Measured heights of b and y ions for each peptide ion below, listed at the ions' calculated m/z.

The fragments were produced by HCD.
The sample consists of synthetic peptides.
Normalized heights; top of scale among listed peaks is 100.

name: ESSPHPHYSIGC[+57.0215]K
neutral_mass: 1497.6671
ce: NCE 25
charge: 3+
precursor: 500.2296
mz_values: [481.232, 598.287, 641.803, 564.281, 549.761, 685.320, 364.165, 364.176, 961.456, 727.344, 477.249, 676.788, 432.705, 864.403, 217.082, 147.113, 538.226, 307.143]
intensity_values: [100, 71, 60, 60, 57, 41, 35, 35, 32, 30, 20, 11, 8, 7, 7, 7, 6, 3]
ann: ["y8 2+", "y10 2+", "y11 2+", "y5", "y9 2+", "y12 2+", "y3", "y6 2+", "y8", "y6", "y4", "b12 2+", "y7 2+", "y7", "b2", "y1", "b5", "y2"]

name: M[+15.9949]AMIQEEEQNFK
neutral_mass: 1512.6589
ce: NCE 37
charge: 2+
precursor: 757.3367
mz_values: [350.120, 147.113, 408.224, 923.411, 219.080, 294.181, 794.368, 1051.469, 1164.553, 536.283, 665.325]
intensity_values: [100, 64, 48, 41, 30, 30, 28, 26, 22, 22, 20]
ann: ["b3", "y1", "y3", "y7", "b2", "y2", "y6", "y8", "y9", "y4", "y5"]

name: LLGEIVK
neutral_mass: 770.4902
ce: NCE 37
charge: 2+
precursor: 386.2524
mz_values: [246.181, 147.113, 545.329, 658.413, 359.265, 413.239, 227.175, 488.308, 273.168, 284.197]
intensity_values: [100, 71, 57, 24, 24, 22, 12, 5, 4, 3]
ann: ["y2", "y1", "y5", "y6", "y3", "b4", "b2", "y4", "y5 2+", "b3"]